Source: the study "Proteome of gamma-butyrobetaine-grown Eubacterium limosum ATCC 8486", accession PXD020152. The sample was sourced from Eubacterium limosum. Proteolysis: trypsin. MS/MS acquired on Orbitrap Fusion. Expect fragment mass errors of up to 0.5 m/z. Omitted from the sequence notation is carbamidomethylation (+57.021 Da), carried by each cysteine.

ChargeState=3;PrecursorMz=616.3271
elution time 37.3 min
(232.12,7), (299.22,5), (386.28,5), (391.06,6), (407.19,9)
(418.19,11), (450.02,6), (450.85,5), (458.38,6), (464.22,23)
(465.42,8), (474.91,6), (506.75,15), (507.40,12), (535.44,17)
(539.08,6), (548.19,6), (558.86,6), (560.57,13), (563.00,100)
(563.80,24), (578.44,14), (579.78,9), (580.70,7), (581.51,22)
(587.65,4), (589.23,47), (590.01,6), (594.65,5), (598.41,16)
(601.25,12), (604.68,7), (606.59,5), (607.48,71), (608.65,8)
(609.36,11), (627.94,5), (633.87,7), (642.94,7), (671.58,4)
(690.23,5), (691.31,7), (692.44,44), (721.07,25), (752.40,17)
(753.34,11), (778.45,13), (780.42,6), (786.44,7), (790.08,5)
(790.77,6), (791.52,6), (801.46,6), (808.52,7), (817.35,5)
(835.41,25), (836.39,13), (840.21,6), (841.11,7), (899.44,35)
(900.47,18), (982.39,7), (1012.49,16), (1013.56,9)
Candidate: LPDAEILFIGSQVGMEK
Posterior probability: 99%
Elemental formula: C83H135N19O26S
Precursor mass error: +2.6 ppm
Intensity explained: 38%
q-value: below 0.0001
Source protein: UDP-N-acetylglucosamine--N-acetylmuramyl-(pentapeptide) pyrophosphoryl-undecaprenol N-acetylglucosamine transferase (murG, A0AAC9W4V4)
Position in protein: 28-44
Protein's organism: Eubacterium limosum
Labelled peaks: 692.44 = b13(2+), 899.44 = b8, 835.41 = y8, 721.07 = b14(2+), 464.22 = y4, 900.47 = b8 M+1, 535.44 = b10(2+), 752.40 = b7, 1012.49 = b9, 506.75 = b9(2+), 778.45 = y7, 836.39 = y8 M+1, 418.19 = y8(2+), 1013.56 = b9 M+1, 407.19 = y3, 642.94 = b12(2+), 786.44 = b15(2+), 633.87 = b12-H2O(2+), 691.31 = y6, 474.91 = y9(2+), 548.19 = y10(2+), 817.35 = y8-H2O